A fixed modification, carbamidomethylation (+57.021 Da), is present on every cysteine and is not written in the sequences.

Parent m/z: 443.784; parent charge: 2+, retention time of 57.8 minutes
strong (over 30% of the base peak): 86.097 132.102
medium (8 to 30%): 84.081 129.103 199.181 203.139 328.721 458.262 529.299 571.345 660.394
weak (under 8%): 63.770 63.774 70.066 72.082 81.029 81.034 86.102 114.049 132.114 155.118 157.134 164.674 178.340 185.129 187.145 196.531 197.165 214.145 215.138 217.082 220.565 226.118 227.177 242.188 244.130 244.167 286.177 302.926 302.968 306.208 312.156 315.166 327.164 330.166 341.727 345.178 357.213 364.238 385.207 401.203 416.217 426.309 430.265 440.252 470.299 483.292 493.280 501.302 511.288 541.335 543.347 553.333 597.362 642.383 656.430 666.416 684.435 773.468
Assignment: LIKDTLAL (confidence 99%)
Modified residues: none
Formula: C41H75N9O12
Protein: Autophagy-related protein 101 (ATG101, Q9BSB4)
Protein positions: 211-218
Protein's organism: Homo sapiens
Order taken from the database: K3-D4
Interpreted peaks: 84.081 = imm K-NH3 | 86.097 = imm L/I | 132.102 = y1 | 185.129 = y2-H2O | 187.145 = int. TL-CO | 199.181 = a2 | 203.139 = y2 | 215.138 = int. TL | 217.082 = int. DT | 227.177 = b2 | 242.188 = int. IK | 244.130 = int. KD | 286.177 = b5++ | 312.156 = int. DTL-H2O | 330.166 = int. DTL | 345.178 = int. KDT | 357.213 = int. IKD | 401.203 = int. DTLA | 458.262 = int. IKDT | 470.299 = b4 | 543.347 = a5 | 553.333 = b5-H2O | 571.345 = b5 | 642.383 = y6-H2O | 660.394 = y6 | 666.416 = b6-H2O | 684.435 = b6

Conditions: The sample was prepared from Homo sapiens. Conditions of this sample: strain: HEK293; material: cells; extract: FLAG immunoprecipitation. The digesting enzyme was trypsin. Acquisition: HCD on Q Exactive HF.